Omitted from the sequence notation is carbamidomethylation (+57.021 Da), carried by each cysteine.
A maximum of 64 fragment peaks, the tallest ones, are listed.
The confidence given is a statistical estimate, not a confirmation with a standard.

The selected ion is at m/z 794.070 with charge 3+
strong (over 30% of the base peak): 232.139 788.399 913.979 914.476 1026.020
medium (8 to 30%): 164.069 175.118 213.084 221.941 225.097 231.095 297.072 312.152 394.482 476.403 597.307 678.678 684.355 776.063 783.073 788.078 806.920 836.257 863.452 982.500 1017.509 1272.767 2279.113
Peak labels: y(1) 175.118, b(2)-H2O 213.084, internal-SH 225.097, b(2) 231.095, y(2) 232.139, b(3)-H2O 312.152, y(5) 597.307, p-H2O^3 788.078, p-NH3^3 788.399, y(14)^2 806.920, y(15)^2 863.452, y(16)^2 913.979, y(16)^2 isotope 914.476, y(17)^2 982.500, b(18)^2 1017.509, y(18)^2 1026.020
Top candidate: ETVSHTLGQFRDEGLIHIDGR - 99%
Modified residues: none
Theoretical neutral mass: 2379.1931 Da
Intensity explained: 72%
Bond coverage: 10 of 20
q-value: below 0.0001
From protein: Transcriptional regulator (NITMOv2_4136, A0A0K2GHS5)
Protein positions: 199-219
Taxon: Nitrospira moscoviensis
Precursor neutral mass: 2379.188 Da

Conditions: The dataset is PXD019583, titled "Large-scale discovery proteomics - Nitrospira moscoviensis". Taxon: Nitrospira moscoviensis. The sample: run type: fraction series; strain: M-1; genome: NZ_CP011801.1; material: cells; medium: NOB mineral salts medium with nitrite; setting: membrane bioreactor, steady state; extract: soluble protein fraction, high pH reversed-phase fractionated; fraction: high pH fraction 8. The sample was digested using trypsin. Spectra were acquired on Q Exactive.